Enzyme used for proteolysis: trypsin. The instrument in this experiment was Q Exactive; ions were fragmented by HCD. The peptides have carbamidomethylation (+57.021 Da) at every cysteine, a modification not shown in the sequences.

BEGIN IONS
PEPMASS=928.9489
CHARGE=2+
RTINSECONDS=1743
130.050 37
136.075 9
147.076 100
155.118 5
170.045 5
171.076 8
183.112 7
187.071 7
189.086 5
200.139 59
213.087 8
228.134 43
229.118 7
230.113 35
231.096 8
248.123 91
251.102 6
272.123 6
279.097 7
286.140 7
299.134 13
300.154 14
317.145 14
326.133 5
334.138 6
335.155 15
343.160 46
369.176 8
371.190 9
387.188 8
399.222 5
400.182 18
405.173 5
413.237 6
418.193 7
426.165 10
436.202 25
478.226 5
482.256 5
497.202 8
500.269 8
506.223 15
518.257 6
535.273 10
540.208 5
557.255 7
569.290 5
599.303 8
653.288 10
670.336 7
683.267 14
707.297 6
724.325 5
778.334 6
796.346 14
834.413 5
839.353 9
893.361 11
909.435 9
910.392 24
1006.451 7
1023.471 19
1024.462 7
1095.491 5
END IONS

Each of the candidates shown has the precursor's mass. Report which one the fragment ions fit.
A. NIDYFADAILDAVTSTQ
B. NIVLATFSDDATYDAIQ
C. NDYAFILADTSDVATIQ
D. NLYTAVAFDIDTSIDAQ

Choose A, NIDYFADAILDAVTSTQ.

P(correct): 99%
Labelled peaks: 130.050: y1-NH3, 136.075: Imm-Y, 147.076: y1, 171.076: internal TS-H2O, 187.071: internal AD, 189.086: internal TS, 200.139: a2, 228.134: b2, 229.118: internal ID, 230.113: y2-H2O, 231.096: y2-NH3, 248.123: y2, 251.102: internal DY-CO, 279.097: internal DY, 286.140: internal DAV, 300.154: internal DAI, 317.145: y3-H2O, 326.133: b3-NH3, 334.138: internal FAD, 335.155: y3, 343.160: b3, 371.190: internal ADAI, 387.188: internal DAVT, 399.222: internal LDAV, 405.173: internal FADA, 413.237: internal DAIL, 418.193: y4-H2O, 426.165: internal DYF, 436.202: y4, 478.226: a4, 497.202: internal DYFA, 506.223: b4, 535.273: y5, 653.288: b5, 707.297: b6-NH3, 724.325: b6, 834.413: y8, 839.353: b7, 893.361: b8-NH3, 910.392: b8, 1006.451: b9-NH3, 1023.471: b9